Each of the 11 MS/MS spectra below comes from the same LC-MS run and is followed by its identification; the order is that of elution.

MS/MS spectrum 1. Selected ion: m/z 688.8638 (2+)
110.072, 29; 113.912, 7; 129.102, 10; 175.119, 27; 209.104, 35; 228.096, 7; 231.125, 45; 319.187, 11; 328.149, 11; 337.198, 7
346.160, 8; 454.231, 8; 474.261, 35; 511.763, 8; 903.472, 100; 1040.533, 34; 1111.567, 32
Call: KHAHPMNVSSLR (strong)
Peak assignments:
| m/z | ion |
|---|---|
| 110.072 | imm(H) |
| 175.119 | y1 |
| 209.104 | int HA |
| 319.187 | b3-H2O |
| 337.198 | b3 |
| 346.160 | int HAH |
| 474.261 | b4 |
| 511.763 | y9-H2O++ |
| 903.472 | y8 |
| 1040.533 | y9 |
| 1111.567 | y10 |

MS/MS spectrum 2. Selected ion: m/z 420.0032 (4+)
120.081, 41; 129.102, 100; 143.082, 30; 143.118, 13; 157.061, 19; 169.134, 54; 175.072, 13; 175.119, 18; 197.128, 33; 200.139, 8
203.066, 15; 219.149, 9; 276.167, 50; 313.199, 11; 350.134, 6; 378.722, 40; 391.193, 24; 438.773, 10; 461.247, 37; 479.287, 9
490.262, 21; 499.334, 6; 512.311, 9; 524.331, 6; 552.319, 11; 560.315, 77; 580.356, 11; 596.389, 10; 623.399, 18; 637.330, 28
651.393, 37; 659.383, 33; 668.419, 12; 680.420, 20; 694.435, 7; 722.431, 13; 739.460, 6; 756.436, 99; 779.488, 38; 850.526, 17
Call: AAVGRPVAAKPVVSQAR (very strong)
Peak assignments:
| m/z | ion |
|---|---|
| 143.082 | b2 |
| 169.134 | int PV-CO |
| 175.119 | y1 |
| 197.128 | int PV |
| 200.139 | int AK |
| 313.199 | int VGR |
| 378.722 | y7++ |
| 461.247 | y4 |
| 479.287 | y14+++ |
| 512.311 | y15+++ |
| 524.331 | a6 |
| 552.319 | b6 |
| 560.315 | y5 |
| 623.399 | a7 |
| 651.393 | b7 |
| 659.383 | y6 |
| 694.435 | a8 |
| 722.431 | b8 |
| 756.436 | y7 |

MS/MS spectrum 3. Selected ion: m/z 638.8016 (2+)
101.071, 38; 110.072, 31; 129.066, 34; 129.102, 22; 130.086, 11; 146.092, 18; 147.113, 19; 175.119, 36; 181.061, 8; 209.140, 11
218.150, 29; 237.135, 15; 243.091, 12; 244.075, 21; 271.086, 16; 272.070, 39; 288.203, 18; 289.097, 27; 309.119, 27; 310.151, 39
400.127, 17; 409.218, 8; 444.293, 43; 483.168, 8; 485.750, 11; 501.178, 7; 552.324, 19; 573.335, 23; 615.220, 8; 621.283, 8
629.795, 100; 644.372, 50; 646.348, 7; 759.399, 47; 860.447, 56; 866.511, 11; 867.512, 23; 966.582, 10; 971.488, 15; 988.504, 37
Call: QC(+57.02)QTDAEGVIR (very strong)
Peak assignments:
| m/z | ion |
|---|---|
| 101.071 | a1 |
| 175.119 | y1 |
| 271.086 | b2-H2O |
| 272.070 | b2-NH3 |
| 288.203 | y2 |
| 289.097 | b2 |
| 400.127 | b3-NH3 |
| 444.293 | y4 |
| 485.750 | y9-H2O++ |
| 501.178 | b4-NH3 |
| 573.335 | y5 |
| 615.220 | b5-H2O |
| 629.795 | precursor-H2O++ |
| 644.372 | y6 |
| 759.399 | y7 |
| 860.447 | y8 |
| 971.488 | y9-NH3 |
| 988.504 | y9 |

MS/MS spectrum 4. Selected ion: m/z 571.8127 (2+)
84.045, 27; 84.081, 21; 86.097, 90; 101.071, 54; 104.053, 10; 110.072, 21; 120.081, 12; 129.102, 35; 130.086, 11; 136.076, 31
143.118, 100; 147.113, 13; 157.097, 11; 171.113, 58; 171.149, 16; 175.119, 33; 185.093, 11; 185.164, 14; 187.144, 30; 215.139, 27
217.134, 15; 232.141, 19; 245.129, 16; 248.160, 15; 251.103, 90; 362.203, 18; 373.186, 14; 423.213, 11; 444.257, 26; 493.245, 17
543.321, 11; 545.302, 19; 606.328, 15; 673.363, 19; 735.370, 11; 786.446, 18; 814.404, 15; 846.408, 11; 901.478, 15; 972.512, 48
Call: AVADLQLQER (very strong)
Peak assignments:
| m/z | ion |
|---|---|
| 84.045 | imm(E-H2O) |
| 86.097 | imm(L/I) |
| 101.071 | imm(Q) |
| 143.118 | a2 |
| 171.113 | b2 |
| 175.119 | y1 |
| 545.302 | y4 |
| 673.363 | y5 |
| 786.446 | y6 |
| 901.478 | y7 |
| 972.512 | y8 |
Probable co-eluting peptide: DYQELMNTK, charge 2, m/z 571.26; its peaks: y1 147.113, y2 248.160, y3 362.203, y4 493.245, y5 606.328, y6 735.370

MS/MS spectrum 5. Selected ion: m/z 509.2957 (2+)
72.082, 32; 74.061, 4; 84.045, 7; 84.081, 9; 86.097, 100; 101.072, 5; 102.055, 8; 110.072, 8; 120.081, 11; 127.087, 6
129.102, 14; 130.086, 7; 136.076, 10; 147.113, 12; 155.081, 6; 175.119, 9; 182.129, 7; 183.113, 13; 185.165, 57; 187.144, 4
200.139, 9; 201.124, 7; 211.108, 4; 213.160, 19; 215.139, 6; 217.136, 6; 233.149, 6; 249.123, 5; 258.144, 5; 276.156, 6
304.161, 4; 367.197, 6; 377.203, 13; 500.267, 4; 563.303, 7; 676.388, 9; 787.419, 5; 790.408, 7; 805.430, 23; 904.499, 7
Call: IVELSVTEK (very strong)
Peak assignments:
| m/z | ion |
|---|---|
| 72.082 | imm(V) |
| 74.061 | imm(T) |
| 84.045 | imm(E-H2O) |
| 84.081 | imm(K-NH3) |
| 86.097 | imm(L/I) |
| 102.055 | imm(E) |
| 129.102 | y1-H2O |
| 130.086 | y1-NH3 |
| 147.113 | y1 |
| 183.113 | int LS-H2O |
| 185.165 | a2 |
| 201.124 | int LS |
| 213.160 | b2 |
| 258.144 | y2-H2O |
| 276.156 | y2 |
| 377.203 | y3 |
| 563.303 | y5 |
| 676.388 | y6 |
| 787.419 | y7-H2O |
| 805.430 | y7 |
| 904.499 | y8 |

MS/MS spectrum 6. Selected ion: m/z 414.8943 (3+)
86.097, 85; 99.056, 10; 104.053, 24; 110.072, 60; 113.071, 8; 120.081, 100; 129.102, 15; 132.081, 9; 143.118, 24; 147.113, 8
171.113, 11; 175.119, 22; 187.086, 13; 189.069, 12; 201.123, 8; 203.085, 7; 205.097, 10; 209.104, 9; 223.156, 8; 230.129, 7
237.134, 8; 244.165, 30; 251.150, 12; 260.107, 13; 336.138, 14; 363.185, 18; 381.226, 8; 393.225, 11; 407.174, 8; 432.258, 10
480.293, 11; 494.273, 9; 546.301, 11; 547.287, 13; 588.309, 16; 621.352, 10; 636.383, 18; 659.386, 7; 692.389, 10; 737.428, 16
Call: FGMAVTGVVHPK (very strong)
Peak assignments:
| m/z | ion |
|---|---|
| 104.053 | imm(M) |
| 110.072 | imm(H) |
| 120.081 | imm(F) |
| 129.102 | y1-H2O |
| 143.118 | int AV-CO |
| 147.113 | y1 |
| 171.113 | int AV |
| 187.086 | b2-H2O |
| 189.069 | int GM |
| 201.123 | int VT |
| 203.085 | int MA |
| 205.097 | b2 |
| 237.134 | int VH |
| 244.165 | y2 |
| 260.107 | int GMA |
| 336.138 | b3 |
| 381.226 | y3 |
| 393.225 | int GVVH |
| 407.174 | b4 |
| 480.293 | y4 |
| 636.383 | y6 |
| 737.428 | y7 |

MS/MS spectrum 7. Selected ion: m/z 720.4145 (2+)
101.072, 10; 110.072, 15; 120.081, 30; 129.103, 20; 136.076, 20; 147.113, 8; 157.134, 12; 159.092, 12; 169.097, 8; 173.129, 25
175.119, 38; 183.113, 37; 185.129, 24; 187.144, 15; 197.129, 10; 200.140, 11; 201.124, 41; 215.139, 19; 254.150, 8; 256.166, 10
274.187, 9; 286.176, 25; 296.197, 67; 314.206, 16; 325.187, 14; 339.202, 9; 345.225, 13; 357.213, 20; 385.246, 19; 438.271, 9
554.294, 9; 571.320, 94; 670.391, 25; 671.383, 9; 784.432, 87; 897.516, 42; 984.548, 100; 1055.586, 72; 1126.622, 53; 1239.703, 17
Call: VTLAASLNVPEAVR (very strong)
Peak assignments:
| m/z | ion |
|---|---|
| 157.134 | int LA-CO |
| 173.129 | a2 |
| 175.119 | y1 |
| 183.113 | b2-H2O |
| 185.129 | int LA |
| 187.144 | int TL-CO |
| 197.129 | int VP |
| 201.124 | b2 |
| 215.139 | int TL |
| 256.166 | int LAA |
| 274.187 | y2 |
| 286.176 | int TLA |
| 296.197 | b3-H2O |
| 314.206 | b3 |
| 345.225 | y3 |
| 357.213 | int TLAA |
| 385.246 | b4 |
| 438.271 | b5-H2O |
| 554.294 | y5-NH3 |
| 571.320 | y5 |
| 670.391 | y6 |
| 784.432 | y7 |
| 897.516 | y8 |
| 984.548 | y9 |
| 1055.586 | y10 |
| 1126.622 | y11 |
| 1239.703 | y12 |

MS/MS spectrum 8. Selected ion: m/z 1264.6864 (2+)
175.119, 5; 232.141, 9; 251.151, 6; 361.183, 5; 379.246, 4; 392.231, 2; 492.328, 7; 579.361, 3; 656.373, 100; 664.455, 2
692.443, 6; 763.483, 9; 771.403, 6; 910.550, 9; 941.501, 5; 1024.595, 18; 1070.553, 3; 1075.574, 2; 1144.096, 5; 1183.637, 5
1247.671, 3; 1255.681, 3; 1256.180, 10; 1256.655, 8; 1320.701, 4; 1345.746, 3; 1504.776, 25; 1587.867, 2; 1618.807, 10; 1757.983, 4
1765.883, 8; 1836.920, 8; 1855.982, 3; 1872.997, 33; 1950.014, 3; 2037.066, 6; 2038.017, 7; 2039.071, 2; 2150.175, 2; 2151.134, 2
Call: KLHLSLAFNPSHLEAVDPVVEGR (very strong)
Peak assignments:
| m/z | ion |
|---|---|
| 175.119 | y1 |
| 232.141 | y2 |
| 251.151 | int LH |
| 361.183 | y3 |
| 379.246 | b3 |
| 492.328 | b4 |
| 579.361 | b5 |
| 656.373 | y6 |
| 664.455 | a6 |
| 692.443 | b6 |
| 763.483 | b7 |
| 771.403 | y7 |
| 910.550 | b8 |
| 941.501 | y9 |
| 1024.595 | b9 |
| 1070.553 | y10 |
| 1075.574 | y20++ |
| 1144.096 | y21++ |
| 1183.637 | y11 |
| 1255.681 | precursor-H2O++ |
| 1256.180 | precursor-NH3++ |
| 1320.701 | y12 |
| 1345.746 | b12 |
| 1504.776 | y14 |
| 1587.867 | b14 |
| 1618.807 | y15 |
| 1757.983 | b16 |
| 1765.883 | y16 |
| 1836.920 | y17 |
| 1855.982 | b17-NH3 |
| 1872.997 | b17 |
| 1950.014 | y18 |
| 2037.066 | y19 |
| 2150.175 | b20-H2O |
| 2151.134 | b20-NH3 |

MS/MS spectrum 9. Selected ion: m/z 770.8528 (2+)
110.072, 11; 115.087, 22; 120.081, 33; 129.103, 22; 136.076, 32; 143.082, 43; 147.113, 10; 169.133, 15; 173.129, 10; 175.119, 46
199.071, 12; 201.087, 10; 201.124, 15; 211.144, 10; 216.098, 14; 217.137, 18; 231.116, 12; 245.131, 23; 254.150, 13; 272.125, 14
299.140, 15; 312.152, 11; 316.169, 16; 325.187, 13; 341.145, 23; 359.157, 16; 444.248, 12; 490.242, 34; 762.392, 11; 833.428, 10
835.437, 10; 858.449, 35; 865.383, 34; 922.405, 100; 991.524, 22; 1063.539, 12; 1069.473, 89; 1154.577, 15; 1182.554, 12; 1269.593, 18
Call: AAESLFGPYDWER (strong)
Peak assignments:
| m/z | ion |
|---|---|
| 115.087 | a2 |
| 120.081 | imm(F) |
| 136.076 | imm(Y) |
| 143.082 | b2 |
| 173.129 | int SL-CO |
| 175.119 | y1 |
| 201.087 | int AE |
| 201.124 | int SL |
| 272.125 | b3 |
| 341.145 | b4-H2O |
| 359.157 | b4 |
| 490.242 | y3 |
| 865.383 | y6 |
| 922.405 | y7 |
| 1069.473 | y8 |
| 1182.554 | y9 |
| 1269.593 | y10 |

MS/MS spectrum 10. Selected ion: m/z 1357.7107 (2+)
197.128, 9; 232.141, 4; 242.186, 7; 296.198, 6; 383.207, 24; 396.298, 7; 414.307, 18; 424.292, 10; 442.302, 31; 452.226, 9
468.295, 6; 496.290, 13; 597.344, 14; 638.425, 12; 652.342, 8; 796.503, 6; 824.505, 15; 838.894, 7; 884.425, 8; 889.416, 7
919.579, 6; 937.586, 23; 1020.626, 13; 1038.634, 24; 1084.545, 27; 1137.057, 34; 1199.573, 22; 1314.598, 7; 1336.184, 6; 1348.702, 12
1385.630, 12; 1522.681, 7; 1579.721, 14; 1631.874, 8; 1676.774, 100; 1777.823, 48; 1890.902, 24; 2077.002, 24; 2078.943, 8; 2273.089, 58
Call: KLTVPVWITPGHADDTVTMSLGYGR (strong)
Peak assignments:
| m/z | ion |
|---|---|
| 197.128 | int VP |
| 232.141 | y2 |
| 242.186 | b2 |
| 296.198 | int VPV |
| 383.207 | int PVW |
| 414.307 | a4 |
| 424.292 | b4-H2O |
| 442.302 | b4 |
| 452.226 | y4 |
| 496.290 | int PVWI |
| 597.344 | int PVWIT |
| 638.425 | b6 |
| 652.342 | y6 |
| 796.503 | a7 |
| 824.505 | b7 |
| 838.894 | y16++ |
| 884.425 | y8 |
| 889.416 | y17++ |
| 919.579 | b8-H2O |
| 937.586 | b8 |
| 1020.626 | b9-H2O |
| 1038.634 | b9 |
| 1084.545 | y10 |
| 1137.057 | y21++ |
| 1199.573 | y11 |
| 1314.598 | y12 |
| 1348.702 | precursor-H2O++ |
| 1385.630 | y13 |
| 1522.681 | y14 |
| 1579.721 | y15 |
| 1676.774 | y16 |
| 1777.823 | y17 |
| 1890.902 | y18 |
| 2077.002 | y19 |
| 2273.089 | y21 |

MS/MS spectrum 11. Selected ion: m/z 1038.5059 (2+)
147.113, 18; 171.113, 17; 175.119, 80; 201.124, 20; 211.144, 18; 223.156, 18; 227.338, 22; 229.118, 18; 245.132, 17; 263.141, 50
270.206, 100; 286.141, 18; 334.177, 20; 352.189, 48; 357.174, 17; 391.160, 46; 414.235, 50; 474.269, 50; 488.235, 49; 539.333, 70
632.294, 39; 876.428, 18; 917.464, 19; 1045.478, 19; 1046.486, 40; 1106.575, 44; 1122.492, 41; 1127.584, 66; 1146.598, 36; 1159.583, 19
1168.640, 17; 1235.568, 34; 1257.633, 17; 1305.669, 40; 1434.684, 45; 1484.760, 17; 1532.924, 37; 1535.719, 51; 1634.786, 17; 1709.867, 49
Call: VGDGIVTAQIMDTWDGIER (strong)
Peak assignments:
| m/z | ion |
|---|---|
| 175.119 | y1 |
| 286.141 | int DGI |
| 414.235 | int TAQI |
| 474.269 | y4 |
| 876.428 | y7 |
| 1122.492 | y9 |
| 1235.568 | y10 |
| 1434.684 | y12 |
| 1535.719 | y13 |
| 1634.786 | y14 |
Probable co-eluting peptide: ADFGIAFTEDGPQPAKLEVPISVVGSPEDK, charge 3, m/z 1038.53; its peaks: y1 147.113, b4 391.160, y4 488.235, y6 632.294, y9 917.464

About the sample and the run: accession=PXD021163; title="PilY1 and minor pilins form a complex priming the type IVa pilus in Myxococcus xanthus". organism=Myxococcus xanthus DK 1622. The sample: strain: DK1622 derivative. Cleavage enzyme: trypsin. The instrument used was Q Exactive.